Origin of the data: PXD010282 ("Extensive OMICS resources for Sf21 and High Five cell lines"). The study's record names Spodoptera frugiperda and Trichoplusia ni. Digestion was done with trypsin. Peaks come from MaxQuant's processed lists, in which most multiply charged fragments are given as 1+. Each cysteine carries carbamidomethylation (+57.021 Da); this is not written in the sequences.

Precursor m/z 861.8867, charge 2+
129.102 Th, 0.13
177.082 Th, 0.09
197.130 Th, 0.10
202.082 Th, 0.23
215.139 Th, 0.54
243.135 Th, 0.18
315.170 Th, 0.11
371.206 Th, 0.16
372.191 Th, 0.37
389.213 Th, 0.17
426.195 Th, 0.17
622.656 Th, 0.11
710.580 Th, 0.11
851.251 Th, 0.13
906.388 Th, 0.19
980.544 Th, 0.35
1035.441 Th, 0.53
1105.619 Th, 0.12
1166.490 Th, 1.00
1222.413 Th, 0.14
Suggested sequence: ELSNIMECDEIQNK (fairly confident)
Mods: only the fixed ones; Theoretical neutral mass: 1721.7600 Da; Precursor error: -0.7 ppm; Intensity explained: 74%; Cleavages seen: 5 of 13; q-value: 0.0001; Precursor neutral mass: 1721.759 Da; Order not shown by the fragments: E1-L2, S3-I5, C8-I11, Q12-K14
Ions assigned:
y3: 389.213
y7: 906.388
y8: 1035.441
y9: 1166.490
b2: 243.135
y1-H2O: 129.102
y3-H2O: 371.206
y3-NH3: 372.191
b4-H2O: 426.195
a2: 215.139
int(SN): 202.082